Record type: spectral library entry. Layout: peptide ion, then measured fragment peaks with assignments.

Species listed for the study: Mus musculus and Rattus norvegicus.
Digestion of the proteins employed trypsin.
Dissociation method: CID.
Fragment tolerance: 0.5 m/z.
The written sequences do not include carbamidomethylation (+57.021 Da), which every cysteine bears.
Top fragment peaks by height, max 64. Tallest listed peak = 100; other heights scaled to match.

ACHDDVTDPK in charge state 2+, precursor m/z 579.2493
209.09	2	?
226.07	9	y2-H2O+
227.07	1	?
232.05	2	b2+
244.10	52	y2+
260.14	3	?
336.20	1	?
341.20	1	?
350.20	1	?
362.23	1	?
368.22	2	?
369.15	2	b3+
423.60	2	?
446.12	1	?
455.02	1	?
460.32	2	?
463.71	14	y8++
464.47	2	?
473.71	1	?
475.09	1	?
484.18	3	b4+
497.20	1	?
499.92	2	?
506.02	2	?
515.13	7	?
516.44	2	?
520.57	1	?
521.80	3	?
525.00	2	?
528.23	1	?
529.54	1	?
533.59	3	?
534.69	1	?
535.51	1	?
537.94	2	?
538.96	3	?
541.54	1	?
543.54	5	?
544.45	2	?
546.56	2	?
547.35	1	?
548.66	2	?
550.57	2	?
551.84	1	?
552.67	4	?
599.22	5	b5+
670.45	2	?
674.44	3	y6+
683.30	22	?
698.29	11	b6+
781.36	2	b7-H2O+
789.42	8	y7+
799.40	3	b7+
821.37	1	?
822.43	3	?
823.42	1	?
843.12	2	?
846.54	2	?
879.34	7	?
896.30	5	b8-H2O+
909.45	1	?
914.34	100	b8+
915.12	7	?
926.46	14	y8+
Estimated probability: 99%

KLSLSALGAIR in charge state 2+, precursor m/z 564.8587
174.99	8	y1+
197.16	6	?
242.11	9	b2+
354.10	6	?
416.23	17	y4+
439.22	13	?
440.31	6	?
442.28	8	b4+
448.20	10	?
449.23	28	?
450.24	24	?
451.14	6	?
485.19	15	?
488.43	6	?
500.09	6	?
507.42	9	?
512.39	6	?
513.38	7	?
515.26	6	?
518.39	6	?
524.32	7	?
525.33	6	?
526.95	6	?
528.41	6	?
529.33	30	y5+ or b5+
530.24	7	?
532.43	6	?
533.57	11	?
534.44	8	?
537.52	16	?
538.40	6	?
573.13	10	?
586.34	10	?
587.34	7	?
600.41	28	y6+ or b6+
625.05	6	?
646.47	6	?
653.73	6	?
659.30	9	?
664.46	8	?
666.39	7	?
667.36	7	?
668.40	7	?
669.37	6	?
671.36	15	?
672.41	18	?
685.54	6	?
687.39	55	y7+
688.43	8	y7+ 13C
690.34	6	?
703.47	6	?
713.53	6	b7+
738.19	14	?
739.25	17	?
745.53	8	?
774.24	7	?
775.44	8	?
785.34	6	?
800.52	19	y8+
869.51	10	y9-H2O+
887.53	100	y9+
888.52	6	y9+ 13C
954.57	6	b10+
1000.61	43	y10+
Estimated probability: 99%